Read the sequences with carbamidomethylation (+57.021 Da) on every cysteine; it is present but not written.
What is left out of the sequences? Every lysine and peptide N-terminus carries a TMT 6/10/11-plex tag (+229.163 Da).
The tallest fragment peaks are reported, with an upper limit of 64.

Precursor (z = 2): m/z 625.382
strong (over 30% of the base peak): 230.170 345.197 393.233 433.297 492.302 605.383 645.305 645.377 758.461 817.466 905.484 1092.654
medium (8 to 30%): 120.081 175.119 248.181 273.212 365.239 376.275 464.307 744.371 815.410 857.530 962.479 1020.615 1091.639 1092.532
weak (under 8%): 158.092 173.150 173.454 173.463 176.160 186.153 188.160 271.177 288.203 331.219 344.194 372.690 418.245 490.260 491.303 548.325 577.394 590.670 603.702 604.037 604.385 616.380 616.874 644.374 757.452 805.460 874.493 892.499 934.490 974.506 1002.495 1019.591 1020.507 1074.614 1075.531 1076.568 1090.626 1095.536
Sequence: YVLPDGK
Confidence: confident
Alternatives: none
Calculated monoisotopic mass: 1248.7484 Da
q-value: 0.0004
Protein: Actin-like protein 7A (ACTL7A, Q9Y615)
Organism: Homo sapiens
Precursor neutral mass: 1248.749 Da
Order not shown by the fragments: none
Peak assignments:
| m/z | ion |
|---|---|
| 376.275 | y1 |
| 433.297 | y2 |
| 548.325 | y3 |
| 645.377 | y4 |
| 758.461 | y5 |
| 857.530 | y6 |
| 393.233 | b1 |
| 492.302 | b2 |
| 605.383 | b3 |
| 817.466 | b5 |
| 874.493 | b6 |
| 365.239 | a1 |
| 464.307 | a2 |
| 577.394 | a3 |
| 616.380 | prec-H2O++ |
| 616.874 | prec-NH3++ |
| 230.170 | cleaved tag |
Likely also present: DGAGDVAFIR [z=2] - y1 175.119, y2 288.203, b5 645.305, b6 744.371, b7 815.410, y9 905.484, b8 962.479

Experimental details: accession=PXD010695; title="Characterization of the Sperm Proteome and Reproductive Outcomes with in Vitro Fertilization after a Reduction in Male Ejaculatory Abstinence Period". The sample originates from Homo sapiens. Experimental condition: material: sperm from semen; clinical group: normal. Enzyme used for proteolysis: trypsin. Mass spectrometer Orbitrap Fusion, fragmentation HCD.